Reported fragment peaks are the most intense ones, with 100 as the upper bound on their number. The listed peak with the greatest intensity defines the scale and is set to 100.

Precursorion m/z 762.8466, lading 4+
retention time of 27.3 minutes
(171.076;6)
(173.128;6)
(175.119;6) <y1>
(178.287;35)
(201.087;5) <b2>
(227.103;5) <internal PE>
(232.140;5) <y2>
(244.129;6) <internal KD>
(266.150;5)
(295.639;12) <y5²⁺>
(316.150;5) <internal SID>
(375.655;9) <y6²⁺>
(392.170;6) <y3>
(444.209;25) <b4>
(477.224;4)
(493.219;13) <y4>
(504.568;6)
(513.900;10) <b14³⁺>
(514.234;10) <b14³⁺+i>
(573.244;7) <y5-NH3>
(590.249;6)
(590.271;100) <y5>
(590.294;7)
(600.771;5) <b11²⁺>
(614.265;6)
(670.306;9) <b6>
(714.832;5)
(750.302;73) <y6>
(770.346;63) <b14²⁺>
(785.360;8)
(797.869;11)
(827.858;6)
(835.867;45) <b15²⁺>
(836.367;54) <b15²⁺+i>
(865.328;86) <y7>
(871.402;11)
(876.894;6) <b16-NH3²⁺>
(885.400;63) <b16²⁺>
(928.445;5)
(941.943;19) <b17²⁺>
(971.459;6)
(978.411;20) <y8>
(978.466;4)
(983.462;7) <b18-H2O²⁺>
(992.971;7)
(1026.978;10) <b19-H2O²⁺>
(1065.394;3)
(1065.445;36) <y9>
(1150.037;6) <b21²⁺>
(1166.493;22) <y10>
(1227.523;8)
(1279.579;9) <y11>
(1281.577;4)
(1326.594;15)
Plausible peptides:
* AEKDPEEGGMRPNQMVLTSIDC(+57.02)PTC(+57.02)GR - 99%
Theoretical neutral mass: 3047.3569 Da; Organism: Escherichia coli; Measured neutral mass: 3047.357 Da; Order not fixed by the main ion series: A1-E2, K3-D4, P5-E6, E7-R11, P12-Q14

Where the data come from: Origin (species): Escherichia coli. Conditions of this sample: run type: fraction series; strain: K12; material: affinity pull-down eluate from cell lysate; genotype: SPA-tagged nusG; treatment: anti-FLAG pull-down, bait NusG; extract: sulfo-SDA crosslinked tryptic peptides, peptide size exclusion fraction; fraction: SEC fraction 07. Proteolysis: trypsin. The spectra were recorded on Orbitrap Fusion Lumos.